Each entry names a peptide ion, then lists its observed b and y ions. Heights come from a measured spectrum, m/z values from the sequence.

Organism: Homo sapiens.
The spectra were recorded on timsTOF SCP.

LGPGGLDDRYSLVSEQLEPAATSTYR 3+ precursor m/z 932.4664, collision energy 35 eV
325.19/212 [b4]
382.21/310 [b5]
433.72/605 [y8++]
439.23/227 [y3]
495.29/371 [b6]
498.24/477 [y9++]
526.26/939 [y4]
566.28/749 [b11++]
610.32/363 [b7]
618.81/507 [y11++]
622.82/628 [b12++]
627.31/371 [y5]
672.35/515 [b13++]
698.35/310 [y6]
715.87/431 [b14++]
725.35/166 [b8]
726.85/424 [y13++]
769.38/356 [y7]
776.39/939 [y14++]
780.39/553 [b15++]
844.42/492 [b16++]
866.44/999 [y8]
876.44/605 [y16++]
881.45/553 [b9]
900.96/348 [b17++]
957.98/401 [y17++]
965.48/719 [b18++]
995.48/416 [y9]
1093.54/348 [y19++]
1108.56/204 [y10]
1343.70/159 [b13]
1452.70/439 [y13]

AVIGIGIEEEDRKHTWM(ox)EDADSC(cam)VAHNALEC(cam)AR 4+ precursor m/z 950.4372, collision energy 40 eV
284.20/520 [b3]
341.22/479 [b4]
406.19/416 [y3]
454.30/479 [b5]
511.32/375 [b6]
521.25/728 [y9++]
624.41/510 [b7]
648.31/520 [y5]
694.31/999 [y12++]
719.35/94 [y6]
833.39/541 [y7]
917.98/239 [b16++]
970.45/219 [y8]
1041.49/489 [y9]
1126.46/718 [y19++]
1126.56/448 [b11]

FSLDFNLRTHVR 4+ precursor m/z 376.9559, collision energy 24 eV
235.11/424 [b2]
411.25/310 [y3]
448.26/999 [y7++]
521.80/752 [y8++]
579.31/486 [y9++]
635.85/195 [y10++]
668.40/362 [y5]

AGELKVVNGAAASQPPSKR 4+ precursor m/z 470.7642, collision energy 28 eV
244.15/462 [y4++]
292.68/999 [y5++]
371.19/367 [b4]
390.25/421 [y3]
400.22/326 [y7++]
406.24/598 [b8++]
435.74/727 [y8++]
470.27/659 [b10++]
471.26/380 [y9++]
487.30/666 [y4]
506.78/421 [y10++]
541.30/367 [b12++]
584.35/768 [y5]
598.36/482 [b6]
697.42/272 [b7]
712.41/380 [y6]
799.44/476 [y7]
811.47/150 [b8]
853.47/129 [b18++]
868.49/510 [b9]
870.48/163 [y8]
941.52/340 [y9]

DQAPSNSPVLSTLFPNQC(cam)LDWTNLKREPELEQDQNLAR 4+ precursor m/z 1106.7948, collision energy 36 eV
244.09/864 [b2]
315.13/999 [b3]
613.26/542 [b6]
700.29/694 [b7]
716.37/694 [y6]

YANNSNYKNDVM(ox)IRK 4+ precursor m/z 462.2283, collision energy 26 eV
303.21/548 [y2]
331.70/999 [y5++]
389.22/578 [y6++]
416.30/803 [y3]
463.19/362 [b4]
563.33/715 [y4]
591.82/568 [y9++]
662.40/578 [y5]
692.36/411 [y11++]
749.38/529 [y12++]
777.43/372 [y6]
1019.57/617 [y8]